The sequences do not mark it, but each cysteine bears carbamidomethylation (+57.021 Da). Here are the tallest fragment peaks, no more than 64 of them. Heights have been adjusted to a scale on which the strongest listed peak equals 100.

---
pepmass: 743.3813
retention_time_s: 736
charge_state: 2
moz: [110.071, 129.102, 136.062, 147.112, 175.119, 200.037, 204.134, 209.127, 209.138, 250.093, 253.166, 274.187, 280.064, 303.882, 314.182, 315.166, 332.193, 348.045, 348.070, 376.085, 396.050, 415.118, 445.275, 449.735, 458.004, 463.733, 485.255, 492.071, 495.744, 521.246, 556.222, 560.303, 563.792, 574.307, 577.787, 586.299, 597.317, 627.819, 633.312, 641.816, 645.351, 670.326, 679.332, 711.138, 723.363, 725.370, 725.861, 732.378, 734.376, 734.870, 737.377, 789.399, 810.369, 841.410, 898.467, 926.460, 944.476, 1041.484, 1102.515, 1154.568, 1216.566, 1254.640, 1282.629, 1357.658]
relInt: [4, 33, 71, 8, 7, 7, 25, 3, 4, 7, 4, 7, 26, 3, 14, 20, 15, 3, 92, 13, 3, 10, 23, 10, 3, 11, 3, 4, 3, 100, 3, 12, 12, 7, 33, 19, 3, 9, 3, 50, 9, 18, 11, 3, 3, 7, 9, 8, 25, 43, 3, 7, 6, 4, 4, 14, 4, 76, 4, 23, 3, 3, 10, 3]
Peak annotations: {"147.112": "y1", "204.134": "y2", "332.193": "y3", "445.275": "y4", "560.303": "y5", "841.410": "y8", "1102.515": "y10", "1216.566": "y11", "574.307": "b4", "645.351": "b5", "732.378": "b6", "789.399": "b7", "926.460": "b8", "463.733": "b8 2+", "1041.484": "b9", "521.246": "b9 2+", "1154.568": "b10", "577.787": "b10 2+", "1282.629": "b11", "641.816": "b11 2+", "670.326": "b12 2+", "129.102": "y1-H2O", "314.182": "y3-H2O", "315.166": "y3-NH3", "253.166": "b2-NH3", "898.467": "a8", "734.376": "precursor-H2O 2+", "734.870": "precursor-NH3 2+", "110.071": "Imm-H"}
Interpretation: LRNW[+3.9949]ASGHDLQGK
Confidence: high, 90%
Modifications: oxidation to kynurenine on W4
Calculated monoisotopic mass: 1484.7484 Da
Error: -0.3 ppm
Matched intensity: 61%
Bonds covered: 11 of 12
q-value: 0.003
Taxon: Homo sapiens

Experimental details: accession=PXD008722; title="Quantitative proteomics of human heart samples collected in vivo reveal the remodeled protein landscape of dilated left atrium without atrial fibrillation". The specimen is from Homo sapiens. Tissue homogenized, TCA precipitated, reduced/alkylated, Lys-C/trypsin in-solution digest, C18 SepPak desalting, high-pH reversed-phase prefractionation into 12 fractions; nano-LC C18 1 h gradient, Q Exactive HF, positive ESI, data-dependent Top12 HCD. Sample conditions: material: right atrium biopsy; clinical group: mitral valve regurgitation; fraction: 7. Cleavage enzyme: trypsin. MS2 fragmentation method: HCD.